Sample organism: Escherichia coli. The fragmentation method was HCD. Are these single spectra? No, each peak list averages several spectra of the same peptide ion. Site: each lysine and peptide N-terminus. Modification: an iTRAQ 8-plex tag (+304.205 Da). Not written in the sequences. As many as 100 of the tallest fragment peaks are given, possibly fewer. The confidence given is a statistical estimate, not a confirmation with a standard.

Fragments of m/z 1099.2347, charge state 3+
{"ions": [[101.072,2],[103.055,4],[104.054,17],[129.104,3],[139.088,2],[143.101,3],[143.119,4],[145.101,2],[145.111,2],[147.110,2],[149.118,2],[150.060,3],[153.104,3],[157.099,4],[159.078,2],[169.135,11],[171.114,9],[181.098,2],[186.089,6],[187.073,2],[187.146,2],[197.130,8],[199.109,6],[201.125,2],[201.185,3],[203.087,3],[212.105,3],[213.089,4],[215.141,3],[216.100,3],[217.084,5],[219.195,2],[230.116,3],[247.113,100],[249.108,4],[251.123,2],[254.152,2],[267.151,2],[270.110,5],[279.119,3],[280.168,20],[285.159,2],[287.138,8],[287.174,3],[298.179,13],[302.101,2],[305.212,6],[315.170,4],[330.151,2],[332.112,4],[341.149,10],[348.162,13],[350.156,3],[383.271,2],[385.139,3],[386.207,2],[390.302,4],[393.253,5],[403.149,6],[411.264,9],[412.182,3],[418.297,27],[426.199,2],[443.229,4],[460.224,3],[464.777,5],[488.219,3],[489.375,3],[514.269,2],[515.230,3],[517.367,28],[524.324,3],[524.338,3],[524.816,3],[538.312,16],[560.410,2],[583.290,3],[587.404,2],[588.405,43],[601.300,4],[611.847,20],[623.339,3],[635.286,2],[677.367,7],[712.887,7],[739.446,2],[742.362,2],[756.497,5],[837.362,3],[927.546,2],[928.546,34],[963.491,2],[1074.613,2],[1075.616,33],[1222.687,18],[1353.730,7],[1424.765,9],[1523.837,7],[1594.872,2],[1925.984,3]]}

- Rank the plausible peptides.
  LVAPAGDFFMAVADDTPVTLISAGVGQTPM
How sure: almost certain

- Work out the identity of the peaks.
  101.07  imm(Q)
104.05  imm(M)
129.10  internal-GV-CO
143.12  internal-VA-CO
150.06  y1
157.10  internal-GV
159.08  internal-SA
169.14  internal-PV-CO
171.11  internal-VA
181.10  internal-TP-H2O
186.09  internal-GQ
187.07  internal-AD
187.15  internal-TL-CO
197.13  internal-PV
199.11  internal-TP
201.13  internal-VT
203.09  internal-MA
212.11  internal-QT-H2O
215.14  internal-TL
216.10  internal-SAG
217.08  internal-DT
230.12  internal-QT
247.11  y2
251.12  internal-FM-CO
279.12  internal-FM
280.17  internal-TPV-H2O
285.16  internal-VGQ
287.14  internal-GQT
298.18  internal-TPV
302.10  internal-ADD
305.21  cleaved tag
315.17  internal-SAGV
330.15  y3-H2O
332.11  internal-DDT
341.15  internal-PAGD
348.16  y3
350.16  internal-FMA
386.21  internal-VGQT
390.30  a1
403.15  internal-ADDT
411.26  internal-PVTL
418.30  b1
488.22  internal-PAGDF
489.38  a2
515.23  y5-H2O
517.37  b2
560.41  a3
588.41  b3
635.29  internal-PAGDFF
742.36  y8-H2O
756.50  b5
928.55  b7
1075.62  b8
1222.69  b9
1353.73  b10
1424.77  b11
1523.84  b12
1594.87  b13
1925.98  b16

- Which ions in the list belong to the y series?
  y1, y2 and y3.

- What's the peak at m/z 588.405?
  What appears at m/z 588.405 is b3, namely the first 3 residues (LVA), charge 1+.

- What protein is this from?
  Flavohemoprotein (hmp, P24232), residues 245 to 274.

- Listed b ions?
  b1, b2, b3, b5, b7, b8, b9, b10, b11, b12, b13 and b16.